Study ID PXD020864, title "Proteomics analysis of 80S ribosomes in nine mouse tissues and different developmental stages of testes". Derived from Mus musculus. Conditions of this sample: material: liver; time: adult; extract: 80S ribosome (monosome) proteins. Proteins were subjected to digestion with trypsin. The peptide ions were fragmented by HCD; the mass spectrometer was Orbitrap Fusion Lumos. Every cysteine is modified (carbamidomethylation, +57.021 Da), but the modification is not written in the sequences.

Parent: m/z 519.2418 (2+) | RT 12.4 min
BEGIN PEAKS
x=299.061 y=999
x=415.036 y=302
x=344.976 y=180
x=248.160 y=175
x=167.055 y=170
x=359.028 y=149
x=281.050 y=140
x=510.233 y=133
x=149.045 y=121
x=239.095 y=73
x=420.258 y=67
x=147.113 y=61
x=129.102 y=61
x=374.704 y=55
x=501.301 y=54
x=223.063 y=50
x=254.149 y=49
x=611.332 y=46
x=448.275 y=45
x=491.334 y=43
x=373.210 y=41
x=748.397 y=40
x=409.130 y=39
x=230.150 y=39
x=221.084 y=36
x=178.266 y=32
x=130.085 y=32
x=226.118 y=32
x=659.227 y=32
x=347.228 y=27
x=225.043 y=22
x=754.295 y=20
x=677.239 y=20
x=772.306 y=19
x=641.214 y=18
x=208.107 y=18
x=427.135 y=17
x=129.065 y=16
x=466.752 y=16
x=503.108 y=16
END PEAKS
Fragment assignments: 147.113 y1 +K; 248.160 y2 +T; 448.275 y4 +SI; 611.332 y5 +Y; 748.397 y6 +H; 374.704 y6++; 427.135 b3 +ECH; 677.239 b5 +YS; 129.102 y1-H2O; 130.085 y1-NH3; 230.150 y2-H2O; 409.130 b3-H2O; 659.227 b5-H2O; 772.306 b6-H2O; 510.233 p-H2O++
Possible peptides:
- ECHYSITK, 0.90
Mods: only the fixed ones | Calculated monoisotopic mass: 1036.4648 Da | Backbone bonds with an ion: 6 of 7 | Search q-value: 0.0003 | From protein: Cysteine sulfinic acid decarboxylase (Csad, Q9DBE0) | Stretches of unproven order: E1-C2